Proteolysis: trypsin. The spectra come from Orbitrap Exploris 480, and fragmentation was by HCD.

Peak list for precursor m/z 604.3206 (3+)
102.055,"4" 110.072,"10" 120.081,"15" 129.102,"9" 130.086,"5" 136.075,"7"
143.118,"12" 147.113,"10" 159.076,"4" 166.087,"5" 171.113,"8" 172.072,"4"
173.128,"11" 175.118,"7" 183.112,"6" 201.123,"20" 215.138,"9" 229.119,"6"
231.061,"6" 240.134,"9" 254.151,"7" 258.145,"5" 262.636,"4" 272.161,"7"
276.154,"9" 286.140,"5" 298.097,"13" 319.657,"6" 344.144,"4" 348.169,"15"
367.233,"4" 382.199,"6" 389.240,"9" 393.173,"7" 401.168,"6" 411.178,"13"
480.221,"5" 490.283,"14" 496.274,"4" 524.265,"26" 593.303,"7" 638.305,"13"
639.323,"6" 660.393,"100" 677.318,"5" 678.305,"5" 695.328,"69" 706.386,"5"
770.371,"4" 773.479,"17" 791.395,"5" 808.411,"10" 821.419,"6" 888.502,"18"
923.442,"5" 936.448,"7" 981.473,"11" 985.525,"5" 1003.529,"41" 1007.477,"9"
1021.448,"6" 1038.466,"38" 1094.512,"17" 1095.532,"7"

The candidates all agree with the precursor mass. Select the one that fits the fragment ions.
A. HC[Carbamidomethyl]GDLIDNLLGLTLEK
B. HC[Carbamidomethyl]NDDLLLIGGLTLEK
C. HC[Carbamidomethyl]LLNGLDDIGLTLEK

C. How many b and y ions match? 8 for A, 7 for B and 19 for C.

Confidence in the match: 99%
Peak labels:
| m/z | ion |
|---|---|
| 147.113 | y1 |
| 276.154 | y2 |
| 389.240 | y3 |
| 490.283 | y4 |
| 660.393 | y6 |
| 773.479 | y7 |
| 888.502 | y8 |
| 1003.529 | y9 |
| 298.097 | b2 |
| 411.178 | b3 |
| 524.265 | b4 |
| 262.636 | b4^2 |
| 638.305 | b5 |
| 319.657 | b5^2 |
| 695.328 | b6 |
| 348.169 | b6^2 |
| 808.411 | b7 |
| 923.442 | b8 |
| 1038.466 | b9 |
| 129.102 | y1-H2O |
| 130.086 | y1-NH3 |
| 258.145 | y2-H2O |
| 985.525 | y9-H2O |
| 393.173 | b3-H2O |
| 677.318 | b6-H2O |
| 678.305 | b6-NH3 |
| 1021.448 | b9-NH3 |
| 143.118 | int(GL-CO) |
| 171.113 | int(GL) |
| 172.072 | int(NG) |
| 201.123 | int(LD-CO) |
| 215.138 | int(LT) |
| 229.119 | int(LD) |
| 231.061 | int(DD) |
| 254.151 | int(GLT-H2O) |
| 272.161 | int(GLT) |
| 286.140 | int(GLD) |
| 344.144 | int(LDD) |
| 401.168 | int(GLDD) |
| 102.055 | E immonium |
| 110.072 | H immonium |